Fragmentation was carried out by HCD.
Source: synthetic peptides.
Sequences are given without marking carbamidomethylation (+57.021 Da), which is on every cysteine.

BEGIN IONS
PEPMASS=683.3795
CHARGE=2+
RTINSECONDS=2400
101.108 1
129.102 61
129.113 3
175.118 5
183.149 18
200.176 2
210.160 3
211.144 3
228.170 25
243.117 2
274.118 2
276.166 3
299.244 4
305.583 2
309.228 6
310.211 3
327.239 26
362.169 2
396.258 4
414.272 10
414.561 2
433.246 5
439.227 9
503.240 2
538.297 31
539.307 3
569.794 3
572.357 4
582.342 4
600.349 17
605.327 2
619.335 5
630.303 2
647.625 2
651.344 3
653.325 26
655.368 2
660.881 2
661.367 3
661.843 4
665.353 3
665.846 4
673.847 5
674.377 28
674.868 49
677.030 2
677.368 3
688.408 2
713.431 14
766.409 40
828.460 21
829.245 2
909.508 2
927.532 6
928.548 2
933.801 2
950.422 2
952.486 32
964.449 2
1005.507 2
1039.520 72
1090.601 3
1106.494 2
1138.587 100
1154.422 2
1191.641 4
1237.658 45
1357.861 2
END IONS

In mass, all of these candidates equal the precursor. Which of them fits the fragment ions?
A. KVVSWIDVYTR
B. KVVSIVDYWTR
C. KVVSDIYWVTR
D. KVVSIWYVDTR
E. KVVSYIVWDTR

Answer: A (KVVSWIDVYTR). Matching b and y ions: 21 for A, 13 for B, 13 for C, 15 for D and 13 for E.

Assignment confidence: 99%
Peaks accounted for: 101.108 a1; 129.113 immonium R; 175.118 y1; 200.176 a2; 210.160 b2-H2O; 211.144 b2-NH3; 228.170 b2; 274.118 SW internal; 276.166 y2; 299.244 a3; 309.228 b3-H2O; 310.211 b3-NH3; 327.239 b3; 396.258 b4-H2O; 414.272 b4; 439.227 y3; 538.297 y4; 569.794 y9++; 572.357 a5; 582.342 b5-H2O; 600.349 b5; 619.335 y10++; 653.325 y5; 674.377 precursor-H2O++; 674.868 precursor-NH3++; 713.431 b6; 766.409 y6; 828.460 b7; 909.508 b8-H2O; 927.532 b8; 952.486 y7; 1039.520 y8; 1090.601 b9; 1138.587 y9; 1191.641 b10; 1237.658 y10